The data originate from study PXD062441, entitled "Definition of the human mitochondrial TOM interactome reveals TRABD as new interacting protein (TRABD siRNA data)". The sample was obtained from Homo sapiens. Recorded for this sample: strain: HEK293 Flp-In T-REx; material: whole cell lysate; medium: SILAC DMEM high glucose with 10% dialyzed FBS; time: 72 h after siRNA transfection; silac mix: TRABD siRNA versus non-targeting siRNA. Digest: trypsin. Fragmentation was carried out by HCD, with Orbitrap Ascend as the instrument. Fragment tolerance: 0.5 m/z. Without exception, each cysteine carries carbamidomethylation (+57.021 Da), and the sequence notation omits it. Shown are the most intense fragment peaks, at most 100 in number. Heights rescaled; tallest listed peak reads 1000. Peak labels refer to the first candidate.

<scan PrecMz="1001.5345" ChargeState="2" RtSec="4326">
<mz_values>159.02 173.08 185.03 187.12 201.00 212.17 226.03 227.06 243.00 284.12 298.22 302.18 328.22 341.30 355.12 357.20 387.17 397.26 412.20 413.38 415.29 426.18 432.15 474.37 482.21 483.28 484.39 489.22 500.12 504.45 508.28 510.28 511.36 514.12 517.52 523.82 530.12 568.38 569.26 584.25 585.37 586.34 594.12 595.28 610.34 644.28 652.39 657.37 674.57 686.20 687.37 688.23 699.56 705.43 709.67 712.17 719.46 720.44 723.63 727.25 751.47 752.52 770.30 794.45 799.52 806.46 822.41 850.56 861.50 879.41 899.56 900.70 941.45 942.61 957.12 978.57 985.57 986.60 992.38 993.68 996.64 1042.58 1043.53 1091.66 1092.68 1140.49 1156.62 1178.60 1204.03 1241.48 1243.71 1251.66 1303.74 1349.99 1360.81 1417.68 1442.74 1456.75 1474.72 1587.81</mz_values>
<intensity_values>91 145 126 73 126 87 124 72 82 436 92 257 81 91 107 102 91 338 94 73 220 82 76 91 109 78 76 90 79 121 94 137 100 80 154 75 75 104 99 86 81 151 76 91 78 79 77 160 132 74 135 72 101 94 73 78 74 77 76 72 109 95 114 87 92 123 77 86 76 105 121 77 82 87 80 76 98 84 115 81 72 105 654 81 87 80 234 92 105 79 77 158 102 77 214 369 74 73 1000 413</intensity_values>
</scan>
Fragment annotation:
* 185.03 = y1
* 355.12 = y3
* 426.18 = y4
* 586.34 = y5
* 657.37 = y6
* 770.30 = y7
* 899.56 = y8
* 1043.53 = y10
* 1156.62 = y11
* 1303.74 = y12
* 652.39 = y12(2+)
* 1360.81 = y13
* 1417.68 = y14
* 709.67 = y14(2+)
* 1474.72 = y15
* 1587.81 = y16
* 794.45 = y16(2+)
* 201.00 = b2
* 302.18 = b3
* 415.29 = b4
* 585.37 = b6
* 699.56 = b8
* 1456.75 = y15-H2O
* 284.12 = b3-H2O
* 397.26 = b4-H2O
* 510.28 = b5-H2O
* 173.08 = a2
* 387.17 = a4
* 568.38 = y5-H2O or b6-NH3
* 900.70 = y8 M+1
Ranked matches:
* SITIIGGGFLGSELACALGR[+10.0083], almost certain
Formula: C81[13C]6H146N20[15N]4O27S
Mass error: -2.4 ppm
Share of listed intensity explained: 50%
Observed mass: 2001.054 Da